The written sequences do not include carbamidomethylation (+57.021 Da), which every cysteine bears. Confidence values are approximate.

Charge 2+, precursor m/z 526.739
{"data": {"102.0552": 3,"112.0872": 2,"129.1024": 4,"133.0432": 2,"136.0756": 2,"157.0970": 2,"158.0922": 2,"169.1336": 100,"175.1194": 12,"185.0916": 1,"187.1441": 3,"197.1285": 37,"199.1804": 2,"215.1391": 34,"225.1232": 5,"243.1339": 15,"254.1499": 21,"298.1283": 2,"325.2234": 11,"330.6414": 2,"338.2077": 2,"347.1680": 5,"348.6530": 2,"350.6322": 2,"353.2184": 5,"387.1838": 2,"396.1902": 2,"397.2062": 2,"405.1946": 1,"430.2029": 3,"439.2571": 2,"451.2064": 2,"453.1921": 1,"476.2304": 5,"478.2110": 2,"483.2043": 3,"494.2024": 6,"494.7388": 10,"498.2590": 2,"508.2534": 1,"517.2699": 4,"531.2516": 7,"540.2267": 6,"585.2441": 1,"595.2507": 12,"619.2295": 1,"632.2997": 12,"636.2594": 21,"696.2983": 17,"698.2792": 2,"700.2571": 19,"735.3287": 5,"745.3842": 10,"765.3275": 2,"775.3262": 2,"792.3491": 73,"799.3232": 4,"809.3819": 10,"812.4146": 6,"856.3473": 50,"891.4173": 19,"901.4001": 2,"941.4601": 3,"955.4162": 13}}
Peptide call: PVGVCSM(ox)MR, probability 50% / PVGVCSMM(ox)R, probability 50%
Source protein: Guanidino acid hydrolase, mitochondrial (AGMAT, Q9BSE5)
Residues: 53-61
Labelled peaks for the leading candidate:
a(2)+	169.1336
y(7)-CH4SO+	792.3491
y(7)+	856.3473
b(2)+	197.1285
b(3)+	254.1499
y(5)-CH4SO+	636.2594
y(8)-CH4SO+	891.4173
y(5)+	700.2571
y(8)+	955.4162
y(1)+	175.1194
a(4)+	325.2234
precursor-CH4SO++	494.7388
y(4)+	540.2267
y(6)-CH4SO+	735.3287
b(4)+	353.2184
y(4)-CH4SO+	476.2304
int VG-CO	129.1024
y(6)+	799.3232
y(5)++	350.6322
int VG	157.0970
y(1)-NH3+	158.0922
imm(C(cam))	133.0432
imm(R-NH3)	112.0872
y(8)++	478.2110
y(3)+	453.1921

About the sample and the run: Species: Homo sapiens. Sample details: method: Q Exactive, LC-MS/MS. The enzyme used for digestion was trypsin. How were the ions fragmented? By HCD.